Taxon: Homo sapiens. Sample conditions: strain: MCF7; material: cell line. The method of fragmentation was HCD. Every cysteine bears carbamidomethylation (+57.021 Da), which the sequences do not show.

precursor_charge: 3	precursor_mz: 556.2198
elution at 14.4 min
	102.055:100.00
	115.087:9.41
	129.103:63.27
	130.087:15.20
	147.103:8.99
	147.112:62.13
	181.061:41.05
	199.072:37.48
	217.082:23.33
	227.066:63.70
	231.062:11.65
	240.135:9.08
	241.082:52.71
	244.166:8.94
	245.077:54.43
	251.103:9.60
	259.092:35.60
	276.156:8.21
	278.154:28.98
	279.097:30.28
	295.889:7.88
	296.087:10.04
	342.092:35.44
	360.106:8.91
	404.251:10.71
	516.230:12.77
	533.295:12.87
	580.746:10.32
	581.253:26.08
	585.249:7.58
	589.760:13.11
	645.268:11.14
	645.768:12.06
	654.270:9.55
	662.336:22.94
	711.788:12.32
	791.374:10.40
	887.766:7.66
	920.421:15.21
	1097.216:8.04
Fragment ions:
147.11: y1
276.16: y2
404.25: y3
533.30: y4
662.34: y5
791.37: y6
920.42: y7
589.76: y9^2+
654.27: y10^2+
711.79: y11^2+
245.08: b2
360.11: b3
129.10: y1-H2O
130.09: y1-NH3
516.23: y8-H2O^2+
580.75: y9-H2O^2+
581.25: y9-NH3^2+
645.27: y10-H2O^2+
645.77: y10-NH3^2+
227.07: b2-H2O
342.09: b3-H2O
102.06: a1
217.08: a2
231.06: internal DD
241.08: internal EE-H2O
259.09: internal EE
Match: EDDEEEEEEEKEK
Match probability: 99%
PTMs: none | Molecular formula: C65H99N15O36 | Calculated mass: 1665.6377 Da | Intensity explained: 76% | Protein: Protein DEK (DEK, P35659) | Order not fixed by the main ion series: E1-D2